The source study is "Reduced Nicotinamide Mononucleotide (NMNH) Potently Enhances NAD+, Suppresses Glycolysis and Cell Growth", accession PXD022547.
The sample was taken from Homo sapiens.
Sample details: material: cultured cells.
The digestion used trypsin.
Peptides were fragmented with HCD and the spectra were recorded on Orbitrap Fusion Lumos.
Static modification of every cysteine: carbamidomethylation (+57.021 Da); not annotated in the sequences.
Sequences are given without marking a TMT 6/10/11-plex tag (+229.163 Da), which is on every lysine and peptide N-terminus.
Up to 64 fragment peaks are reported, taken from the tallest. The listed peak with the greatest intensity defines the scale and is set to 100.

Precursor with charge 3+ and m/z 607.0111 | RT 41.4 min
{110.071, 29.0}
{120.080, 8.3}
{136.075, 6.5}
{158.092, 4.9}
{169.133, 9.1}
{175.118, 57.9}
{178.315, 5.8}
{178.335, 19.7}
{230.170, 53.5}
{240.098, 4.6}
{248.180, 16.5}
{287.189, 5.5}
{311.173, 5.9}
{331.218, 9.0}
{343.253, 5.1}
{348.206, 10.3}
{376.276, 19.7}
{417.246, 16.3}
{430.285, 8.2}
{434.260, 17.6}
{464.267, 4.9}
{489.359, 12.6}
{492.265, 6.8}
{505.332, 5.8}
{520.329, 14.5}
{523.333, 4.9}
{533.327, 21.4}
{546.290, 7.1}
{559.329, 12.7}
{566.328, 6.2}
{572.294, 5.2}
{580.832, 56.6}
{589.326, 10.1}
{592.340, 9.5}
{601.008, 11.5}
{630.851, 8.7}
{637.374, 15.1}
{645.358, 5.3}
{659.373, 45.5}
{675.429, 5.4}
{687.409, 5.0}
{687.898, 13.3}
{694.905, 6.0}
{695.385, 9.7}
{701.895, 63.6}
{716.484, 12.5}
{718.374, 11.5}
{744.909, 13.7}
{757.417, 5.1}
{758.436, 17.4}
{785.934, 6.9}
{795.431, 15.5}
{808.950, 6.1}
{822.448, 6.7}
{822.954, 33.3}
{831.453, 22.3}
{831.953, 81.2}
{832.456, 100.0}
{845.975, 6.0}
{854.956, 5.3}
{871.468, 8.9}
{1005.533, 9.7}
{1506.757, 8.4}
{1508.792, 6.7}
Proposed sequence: TVEEKDLEIER
Match confidence: 99%
Chemical formula: C73[13C]8H137N17[15N]2O27
Theoretical neutral mass: 1818.0140 Da
Precursor error: -1.4 ppm
Bond coverage: 9 of 10
Protein match: Kinesin-like protein KIF22 (KIF22, Q14807)
Position in protein: 474-484
Fragment assignments: b8^2 701.895; y1 175.118; b6^2 580.832; whole tag 230.170; y5 659.373; b10^2 822.954; b9^2 758.436; y3 417.246; b7^2 637.374; y10^2 744.909; b3 559.329; precursor-H2O^3 601.008; b1 331.218; y8^2 630.851; b2 430.285; y4 546.290; y7^2 566.328; y1-NH3 158.092